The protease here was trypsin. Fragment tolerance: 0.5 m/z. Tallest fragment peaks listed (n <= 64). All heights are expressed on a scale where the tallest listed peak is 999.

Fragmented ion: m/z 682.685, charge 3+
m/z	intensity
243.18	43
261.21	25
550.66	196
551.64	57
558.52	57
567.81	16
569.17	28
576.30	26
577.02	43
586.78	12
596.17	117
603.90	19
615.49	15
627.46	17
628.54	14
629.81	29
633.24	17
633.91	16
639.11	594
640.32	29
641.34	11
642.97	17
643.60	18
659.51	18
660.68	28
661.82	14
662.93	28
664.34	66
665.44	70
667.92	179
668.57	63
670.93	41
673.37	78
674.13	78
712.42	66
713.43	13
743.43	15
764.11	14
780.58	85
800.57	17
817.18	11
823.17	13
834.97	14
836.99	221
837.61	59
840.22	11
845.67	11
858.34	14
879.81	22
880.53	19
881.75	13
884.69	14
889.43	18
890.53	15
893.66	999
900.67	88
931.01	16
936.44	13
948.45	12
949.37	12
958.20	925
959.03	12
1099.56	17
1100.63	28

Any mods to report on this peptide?
The answer is no.

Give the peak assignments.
{"243.18": "y2-H2O", "261.21": "y2", "577.02": "y16+++", "596.17": "b17+++", "639.11": "b18+++", "667.92": "b13++ or y12++", "780.58": "b15++", "893.66": "b17++", "900.67": "y17++", "958.20": "b18++"}

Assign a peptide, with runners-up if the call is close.
VFAGAEHTHGAQQPQLLEI
Match confidence: 99%

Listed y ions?
y2, y16 and y17.

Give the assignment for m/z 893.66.
That's b17++ at m/z 893.66, in other words the first 17 residues (VFAGAEHTHGAQQPQLL), charge 2+.

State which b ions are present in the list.
b15, b17 and b18.